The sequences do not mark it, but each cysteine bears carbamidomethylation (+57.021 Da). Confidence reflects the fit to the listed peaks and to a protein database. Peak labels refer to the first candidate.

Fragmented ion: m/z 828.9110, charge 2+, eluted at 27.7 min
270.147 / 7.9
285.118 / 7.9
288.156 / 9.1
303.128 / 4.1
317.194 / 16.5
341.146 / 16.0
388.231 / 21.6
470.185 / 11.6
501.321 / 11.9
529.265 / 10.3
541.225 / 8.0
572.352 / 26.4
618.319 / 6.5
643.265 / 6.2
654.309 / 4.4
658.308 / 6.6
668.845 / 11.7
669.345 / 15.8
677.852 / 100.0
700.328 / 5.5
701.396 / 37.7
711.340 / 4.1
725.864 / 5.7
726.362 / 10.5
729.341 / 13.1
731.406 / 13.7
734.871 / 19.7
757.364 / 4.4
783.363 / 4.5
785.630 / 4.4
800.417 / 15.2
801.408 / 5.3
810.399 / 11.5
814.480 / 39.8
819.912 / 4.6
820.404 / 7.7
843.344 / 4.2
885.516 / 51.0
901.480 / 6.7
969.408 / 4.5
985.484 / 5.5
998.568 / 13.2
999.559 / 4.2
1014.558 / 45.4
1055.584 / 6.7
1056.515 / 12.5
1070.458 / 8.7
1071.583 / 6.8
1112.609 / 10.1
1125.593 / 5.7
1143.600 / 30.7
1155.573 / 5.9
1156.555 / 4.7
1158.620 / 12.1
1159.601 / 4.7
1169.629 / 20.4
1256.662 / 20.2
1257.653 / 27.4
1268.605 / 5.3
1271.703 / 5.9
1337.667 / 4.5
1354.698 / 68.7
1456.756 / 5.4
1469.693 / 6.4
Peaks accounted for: y3 317.194, y4 388.231, y5 501.321, y6 572.352, y7 701.396, y8 814.480, y9 885.516, y10 1014.558, y11 1143.600, y12 1257.653, y13 1354.698, y13++ 677.852, y14++ 734.871, b3 303.128, b6 643.265, b8 843.344, y11-H2O 1125.593, y13-NH3 1337.667, y13-H2O++ 668.845, y13-NH3++ 669.345, y14-H2O++ 725.864, y14-NH3++ 726.362, b3-H2O 285.118, parent-H2O++ 819.912, parent-NH3++ 820.404, internal PNE 341.146, internal PNEE 470.185, internal PNEEA 541.225, internal PNEEAL 654.309
Top candidate: STNPNEEALEALAAAR (0.99)
Mods: none
Calculated monoisotopic mass: 1655.8115 Da
Error: -2.4 ppm
Explained intensity: 68%
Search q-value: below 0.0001
Species: Myxococcus xanthus
Neutral mass: 1655.807 Da
Stretches of unproven order: S1-T2, A14-R16
Probable second peptide in the scan: SISLSGGGPAVIQDVTR (2+, m/z 828.95): b3 288.156, y5 618.319, y6 731.406, y9 998.568, y10 1055.584, y11 1112.609, y12 1169.629, y13 1256.662

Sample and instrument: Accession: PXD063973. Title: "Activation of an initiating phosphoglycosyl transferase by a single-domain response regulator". Organism of origin: Myxococcus xanthus DK 1622. Experimental condition: strain: DK1622 background; material: cells. Protease for the digest: trypsin. How were the spectra acquired? On Orbitrap Exploris 480, using HCD.